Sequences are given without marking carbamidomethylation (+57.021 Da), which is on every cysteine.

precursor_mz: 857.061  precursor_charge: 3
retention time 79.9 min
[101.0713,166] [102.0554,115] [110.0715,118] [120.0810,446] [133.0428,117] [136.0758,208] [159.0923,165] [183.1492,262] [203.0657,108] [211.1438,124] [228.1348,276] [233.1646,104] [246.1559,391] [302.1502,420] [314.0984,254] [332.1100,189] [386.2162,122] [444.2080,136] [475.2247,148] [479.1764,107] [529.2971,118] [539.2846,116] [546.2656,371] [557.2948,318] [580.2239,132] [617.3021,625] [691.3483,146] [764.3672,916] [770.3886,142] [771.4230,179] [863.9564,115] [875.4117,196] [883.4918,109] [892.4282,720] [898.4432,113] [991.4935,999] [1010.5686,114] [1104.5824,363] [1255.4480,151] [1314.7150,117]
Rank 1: DSEFTTNQGDCPLIVQFAANDAR
Reliability: 99%
Other contenders: none
Modified residues: only the fixed ones
Formula: C108H165N31O40S
Calculated monoisotopic mass: 2568.1551 Da
Intensity explained: 71%
Organism: Homo sapiens
Order taken from the database: D1-S2, T6-C11, P12-L13, N20-D21, A22-R23
Peak annotations: 101.0713 [imm(Q)] | 102.0554 [imm(E)] | 120.0810 [imm(F)] | 133.0428 [imm(C(cam))] | 183.1492 [int. PL-CO] | 203.0657 [b2] | 211.1438 [int. PL] | 228.1348 [int. VQ] | 246.1559 [y2] | 314.0984 [b3-H2O] | 332.1100 [b3] | 475.2247 [y4] | 479.1764 [b4] | 546.2656 [y5] | 580.2239 [b5] | 617.3021 [y6] | 764.3672 [y7] | 892.4282 [y8] | 991.4935 [y9] | 1104.5824 [y10] | 1255.4480 [b11] | 1314.7150 [y12]

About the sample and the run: Species: Homo sapiens. The peptides come from proteins digested with trypsin. Fragmentation technique: HCD.